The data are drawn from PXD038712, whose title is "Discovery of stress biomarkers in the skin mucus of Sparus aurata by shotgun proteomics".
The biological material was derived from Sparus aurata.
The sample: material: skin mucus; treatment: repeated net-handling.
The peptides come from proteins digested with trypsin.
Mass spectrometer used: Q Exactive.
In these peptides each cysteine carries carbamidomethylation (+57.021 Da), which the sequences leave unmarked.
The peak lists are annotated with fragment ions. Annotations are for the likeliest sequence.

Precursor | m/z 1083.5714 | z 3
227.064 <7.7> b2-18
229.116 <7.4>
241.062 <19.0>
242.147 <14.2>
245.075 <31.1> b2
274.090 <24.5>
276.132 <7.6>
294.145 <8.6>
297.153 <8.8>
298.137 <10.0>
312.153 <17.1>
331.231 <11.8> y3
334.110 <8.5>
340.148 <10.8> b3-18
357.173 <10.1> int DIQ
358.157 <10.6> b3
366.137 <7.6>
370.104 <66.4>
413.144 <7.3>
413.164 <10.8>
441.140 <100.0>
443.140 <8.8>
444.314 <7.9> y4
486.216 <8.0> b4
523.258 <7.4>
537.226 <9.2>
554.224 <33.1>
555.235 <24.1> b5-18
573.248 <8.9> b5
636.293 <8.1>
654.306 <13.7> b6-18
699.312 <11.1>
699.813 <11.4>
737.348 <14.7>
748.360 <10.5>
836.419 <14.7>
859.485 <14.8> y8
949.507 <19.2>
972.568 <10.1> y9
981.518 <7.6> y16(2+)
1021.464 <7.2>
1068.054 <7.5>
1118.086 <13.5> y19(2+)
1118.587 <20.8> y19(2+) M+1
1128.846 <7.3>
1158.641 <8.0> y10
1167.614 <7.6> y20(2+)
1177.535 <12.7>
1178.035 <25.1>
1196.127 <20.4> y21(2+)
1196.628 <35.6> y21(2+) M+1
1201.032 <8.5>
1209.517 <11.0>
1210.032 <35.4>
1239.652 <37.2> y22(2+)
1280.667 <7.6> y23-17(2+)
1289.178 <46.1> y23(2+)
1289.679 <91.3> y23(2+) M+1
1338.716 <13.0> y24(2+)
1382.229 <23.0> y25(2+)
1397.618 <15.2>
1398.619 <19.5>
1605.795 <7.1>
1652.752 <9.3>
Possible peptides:
1. EDIQSVVSGVTTAYNREQLWLANETLIAK (prob. 90%)
Mass error: +6.1 ppm
Cleavages seen: 15 of 28
Protein match: IQ motif containing GTPase activating protein 1 (IQGAP1, A0A671W2W0)
Taxon: Sparus aurata
Residues the ladder does not order: E1-D2, T11-A13, Y14-L19, A22-T25, I27-K29